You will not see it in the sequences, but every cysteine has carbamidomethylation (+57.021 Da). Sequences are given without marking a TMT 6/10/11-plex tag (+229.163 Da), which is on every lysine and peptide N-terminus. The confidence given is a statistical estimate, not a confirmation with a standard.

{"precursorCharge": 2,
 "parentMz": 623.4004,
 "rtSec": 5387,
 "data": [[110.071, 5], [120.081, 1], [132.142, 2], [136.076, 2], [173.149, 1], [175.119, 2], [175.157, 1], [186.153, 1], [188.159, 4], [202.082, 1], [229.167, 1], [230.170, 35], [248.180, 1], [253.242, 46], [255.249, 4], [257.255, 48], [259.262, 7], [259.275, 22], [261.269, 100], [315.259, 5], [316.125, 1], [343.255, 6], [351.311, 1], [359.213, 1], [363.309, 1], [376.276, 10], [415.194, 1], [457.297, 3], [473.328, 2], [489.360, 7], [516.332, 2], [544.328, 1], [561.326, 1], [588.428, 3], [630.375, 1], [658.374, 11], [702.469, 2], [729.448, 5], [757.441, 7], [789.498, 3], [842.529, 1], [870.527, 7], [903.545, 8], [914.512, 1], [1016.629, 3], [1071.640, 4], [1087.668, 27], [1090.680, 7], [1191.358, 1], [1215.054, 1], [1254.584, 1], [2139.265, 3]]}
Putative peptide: LNSNVIK
Estimated probability: 0.50
Other candidates: INSNVLK (0.50)
Observed mass: 1244.786 Da
Annotated peaks for the first candidate: 230.170 (cleaved tag) | 315.259 (a1) | 343.255 (b1) | 376.276 (y1) | 457.297 (b2) | 489.360 (y2) | 516.332 (a3) | 544.328 (b3) | 588.428 (y3) | 630.375 (a4) | 658.374 (b4) | 702.469 (y4) | 729.448 (a5) | 757.441 (b5) | 789.498 (y5) | 842.529 (a6) | 870.527 (b6) | 903.545 (y6)

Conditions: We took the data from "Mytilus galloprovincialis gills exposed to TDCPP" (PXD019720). The sample was taken from Mytilus galloprovincialis. Enzyme used for proteolysis: trypsin. Acquired on LTQ Orbitrap Elite.